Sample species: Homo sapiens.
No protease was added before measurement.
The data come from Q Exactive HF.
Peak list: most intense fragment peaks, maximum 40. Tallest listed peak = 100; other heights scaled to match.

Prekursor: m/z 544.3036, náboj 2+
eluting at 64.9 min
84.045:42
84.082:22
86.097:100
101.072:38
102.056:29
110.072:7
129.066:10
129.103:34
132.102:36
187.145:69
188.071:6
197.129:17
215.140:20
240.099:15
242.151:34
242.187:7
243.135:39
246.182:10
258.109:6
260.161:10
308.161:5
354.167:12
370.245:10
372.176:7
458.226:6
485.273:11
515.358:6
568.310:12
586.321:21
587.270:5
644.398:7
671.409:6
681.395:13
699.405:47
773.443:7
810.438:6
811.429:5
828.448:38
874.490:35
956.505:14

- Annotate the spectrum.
  84.045 (imm(E-18)); 84.082 (imm(K-17)); 86.097 (imm(L/I)); 101.072 (imm(Q)); 102.056 (imm(E)); 132.102 (y(1)); 187.145 (int. TL-28); 197.129 (int. TL-18); 215.140 (int. TL); 240.099 (int. EQ-18); 242.151 (y(2)-18); 242.187 (b(2)); 243.135 (y(2)-17); 258.109 (int. EQ); 260.161 (y(2)); 370.245 (b(3)); 372.176 (y(3)-17); 458.226 (int. LQDT); 485.273 (b(4)); 568.310 (b(5)-18); 586.321 (b(5)); 671.409 (a(6)); 681.395 (b(6)-18); 699.405 (b(6)); 810.438 (b(7)-18); 811.429 (b(7)-17); 828.448 (b(7)); 956.505 (b(8))

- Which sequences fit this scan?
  {"KLQDTLEQI": "high"}

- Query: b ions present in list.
  b2, b3, b4, b5, b6, b7 and b8.